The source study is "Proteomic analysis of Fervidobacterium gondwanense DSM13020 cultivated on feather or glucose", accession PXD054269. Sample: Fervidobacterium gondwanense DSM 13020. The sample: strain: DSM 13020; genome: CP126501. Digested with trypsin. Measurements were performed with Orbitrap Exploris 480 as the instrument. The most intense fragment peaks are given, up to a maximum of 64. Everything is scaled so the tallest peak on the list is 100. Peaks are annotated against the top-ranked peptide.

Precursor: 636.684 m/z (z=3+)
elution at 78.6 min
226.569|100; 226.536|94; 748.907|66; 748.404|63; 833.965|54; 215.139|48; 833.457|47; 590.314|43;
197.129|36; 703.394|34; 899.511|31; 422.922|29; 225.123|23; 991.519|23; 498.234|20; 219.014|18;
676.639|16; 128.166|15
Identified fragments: 703.394 = y6 | 899.511 = y8 | 748.404 = y13++ | 833.457 = y15++ | 225.123 = b2-H2O | 991.519 = b9-H2O | 215.139 = a2 | 197.129 = VP internal | 748.907 = y13++ isotope | 833.965 = y15++ isotope
Best match: ELGLPERDVPVIGMINR
Probability: 0.90
Chemical formula: C83H142N24O25S | Theoretical neutral mass: 1907.0299 Da | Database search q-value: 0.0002 | Source protein: Glycogen synthase (glgA, A0A1M7T4Q8) | Position in protein: 290-306 | Organism: Fervidobacterium gondwanense | Measured neutral mass: 1907.030 Da | Order not shown by the fragments: E1-L2, G3-L4, P5-V9, P10-V11, I12-R17